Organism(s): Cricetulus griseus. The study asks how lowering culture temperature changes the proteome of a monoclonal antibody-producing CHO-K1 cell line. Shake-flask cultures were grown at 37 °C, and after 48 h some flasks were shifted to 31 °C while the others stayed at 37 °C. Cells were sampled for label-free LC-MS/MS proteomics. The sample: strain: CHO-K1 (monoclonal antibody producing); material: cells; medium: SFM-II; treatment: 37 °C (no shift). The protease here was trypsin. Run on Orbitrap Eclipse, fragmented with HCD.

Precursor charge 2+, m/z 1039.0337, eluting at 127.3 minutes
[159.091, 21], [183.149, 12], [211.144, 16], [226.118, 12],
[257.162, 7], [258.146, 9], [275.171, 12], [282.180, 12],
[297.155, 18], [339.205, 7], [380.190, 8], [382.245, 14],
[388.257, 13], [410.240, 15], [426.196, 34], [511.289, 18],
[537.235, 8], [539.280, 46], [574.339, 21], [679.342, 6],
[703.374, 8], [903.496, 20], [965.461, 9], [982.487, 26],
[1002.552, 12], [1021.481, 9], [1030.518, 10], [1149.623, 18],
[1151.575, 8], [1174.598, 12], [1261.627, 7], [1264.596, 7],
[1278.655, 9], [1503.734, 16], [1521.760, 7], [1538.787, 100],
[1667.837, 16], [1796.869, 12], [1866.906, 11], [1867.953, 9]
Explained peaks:
275.171 → y2 +QK
388.257 → y3 +L
574.339 → y4 +W
703.374 → y5 +E
903.496 → y7 +SL
1002.552 → y8 +V
1149.623 → y9 +F
1278.655 → y10 +E
1538.787 → y12 +PY
1667.837 → y13 +E
1866.906 → y16 +AGA
982.487 → y17^2 +P
211.144 → b2 +LP
282.180 → b3 +A
339.205 → b4 +G
410.240 → b5 +A
539.280 → b6 +E
1174.598 → b11
1261.627 → b12 +S
1503.734 → b14 +LE
257.162 → y2-H2O
258.146 → y2-NH3
1521.760 → y12-NH3
183.149 → a2
382.245 → a5
511.289 → a6
1030.518 → parent-NH3^2
226.118 → int PAG
297.155 → int PAGA
426.196 → int PAGAE
537.235 → int PYEF
159.091 → Imm-W
Candidate peptides:
#1 LPAGAEPYEFVSLEWLQK (confidence 99%)
Modified residues: none
Chemical formula: C99H145N21O28
Error: -1.9 ppm
Explained intensity: 89%
Bond coverage: 15 of 17
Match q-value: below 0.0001
Protein: Ubiquitin carboxyl-terminal hydrolase 48 (Usp48, A0A8C2MRB8)
Position in protein: 507-524
Organism: Cricetulus griseus
Measured neutral mass: 2076.053 Da
Stretches of unproven order: P7-Y8, Q17-K18